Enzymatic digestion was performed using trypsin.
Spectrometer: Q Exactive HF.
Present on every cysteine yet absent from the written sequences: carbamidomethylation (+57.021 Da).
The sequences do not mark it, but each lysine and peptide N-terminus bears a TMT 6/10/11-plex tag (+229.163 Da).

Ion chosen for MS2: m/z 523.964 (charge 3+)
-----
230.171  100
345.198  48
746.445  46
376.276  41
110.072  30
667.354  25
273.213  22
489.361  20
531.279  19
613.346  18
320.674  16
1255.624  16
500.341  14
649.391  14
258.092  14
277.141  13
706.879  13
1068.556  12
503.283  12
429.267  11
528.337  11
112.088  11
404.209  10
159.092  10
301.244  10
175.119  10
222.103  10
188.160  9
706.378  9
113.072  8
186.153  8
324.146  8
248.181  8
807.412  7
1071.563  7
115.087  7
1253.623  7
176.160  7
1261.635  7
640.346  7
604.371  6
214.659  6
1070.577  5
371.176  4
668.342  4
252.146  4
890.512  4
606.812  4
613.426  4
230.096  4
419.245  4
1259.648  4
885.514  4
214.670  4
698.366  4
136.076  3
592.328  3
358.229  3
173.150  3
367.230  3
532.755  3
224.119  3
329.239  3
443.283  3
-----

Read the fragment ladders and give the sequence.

The precursor at m/z 523.964 with charge 3+ has a neutral mass of 1568.870 Da.

From the C-terminus, the y series, with water plus one proton (19.018) as its origin:
y1 376.276: +357.258 = K(+229.16)
y2 489.361: +113.085 = L/I
y3 649.391: +160.030 = C(+57.02)
y4 746.445: +97.054 = P
The last y ion falls 823.43 short of MH+, which corresponds to a gap, not read here

b series, read from the N-terminus, beginning at a proton (1.007):
b1 345.198: +344.191 = D with the terminal +229.16
b2 531.279: +186.081 = W
b3 668.342: +137.063 = H

From b 668.342, y 746.445 and the neutral mass: 156.10 = R

This spectrum was matched to DWHRPCLK, which has a computed mass of 1568.865 Da. The mass differences alone cannot distinguish L from I.

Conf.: 99%
Ion assignments: 110.072: imm. H, 112.088: imm. R-NH3, 159.092: imm. W, 230.171: tag ion, 345.198: b1, 371.176: int. PCL, 376.276: y1, 404.209: b4-NH3^2+, 489.361: y2, 503.283: a2, 531.279: b2, 532.755: b6-NH3^2+, 613.346: y7^2+, 640.346: a3, 649.391: y3, 668.342: b3, 746.445: y4, 807.412: b4-NH3, 885.514: y5-NH3